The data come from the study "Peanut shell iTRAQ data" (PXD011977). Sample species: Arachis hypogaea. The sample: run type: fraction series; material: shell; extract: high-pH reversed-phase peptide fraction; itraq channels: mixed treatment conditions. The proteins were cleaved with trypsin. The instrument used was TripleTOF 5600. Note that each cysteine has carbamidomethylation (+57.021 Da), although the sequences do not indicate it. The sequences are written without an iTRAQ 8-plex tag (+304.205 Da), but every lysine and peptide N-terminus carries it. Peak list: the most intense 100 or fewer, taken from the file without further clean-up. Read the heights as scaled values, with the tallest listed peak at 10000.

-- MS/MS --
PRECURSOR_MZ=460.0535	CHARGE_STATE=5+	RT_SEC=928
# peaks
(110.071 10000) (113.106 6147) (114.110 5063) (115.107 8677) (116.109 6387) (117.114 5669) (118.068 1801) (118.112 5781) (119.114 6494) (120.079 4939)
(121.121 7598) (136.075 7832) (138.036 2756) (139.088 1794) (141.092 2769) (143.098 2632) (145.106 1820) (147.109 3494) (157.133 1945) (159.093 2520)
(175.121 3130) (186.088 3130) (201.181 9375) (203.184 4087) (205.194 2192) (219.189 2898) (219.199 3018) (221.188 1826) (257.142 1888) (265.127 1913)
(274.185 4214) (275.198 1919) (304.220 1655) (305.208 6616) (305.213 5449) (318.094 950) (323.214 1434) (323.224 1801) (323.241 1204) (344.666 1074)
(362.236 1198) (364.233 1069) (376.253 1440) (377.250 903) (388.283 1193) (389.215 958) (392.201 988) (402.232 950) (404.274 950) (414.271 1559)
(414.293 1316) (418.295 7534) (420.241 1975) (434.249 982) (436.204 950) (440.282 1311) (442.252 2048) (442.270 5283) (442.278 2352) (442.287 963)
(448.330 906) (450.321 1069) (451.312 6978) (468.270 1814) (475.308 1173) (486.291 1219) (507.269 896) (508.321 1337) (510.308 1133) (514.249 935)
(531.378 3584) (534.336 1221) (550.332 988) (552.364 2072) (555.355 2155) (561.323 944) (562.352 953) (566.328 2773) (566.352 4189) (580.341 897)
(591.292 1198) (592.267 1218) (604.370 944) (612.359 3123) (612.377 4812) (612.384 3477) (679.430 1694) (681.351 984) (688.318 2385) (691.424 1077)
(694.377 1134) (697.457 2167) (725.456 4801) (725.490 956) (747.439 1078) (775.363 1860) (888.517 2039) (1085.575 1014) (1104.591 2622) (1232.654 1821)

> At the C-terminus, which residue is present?
The residue is lysine (K).

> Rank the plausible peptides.
HLGIYTDQEANAIDK
Assignment confidence: very strong

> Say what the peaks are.
mz,ion
110.071,immonium H
113.106,reporter ion
114.110,reporter ion
115.107,reporter ion
116.109,reporter ion
117.114,reporter ion
118.112,reporter ion
119.114,reporter ion
121.121,reporter ion
136.075,immonium Y
305.213,intact tag
414.271,a1+
442.270,b1+
451.312,y1+
468.270,y6++
486.291,b6-H2O++
555.355,b2+
566.352,y2+
612.377,b3+
679.430,y3+
681.351,b9++
725.456,b4+
888.517,b5+
1104.591,b7+
1232.654,b8+

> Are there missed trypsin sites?
Count: 0.

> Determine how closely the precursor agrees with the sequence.
Referenced to the computed m/z of 460.0537, the error is -0.4 ppm.

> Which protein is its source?
Chalcone-flavonone isomerase family protein (Ahy_B09g099540, A0A444XU33), residues 122 to 136 (other genes whose proteins hold it: 2).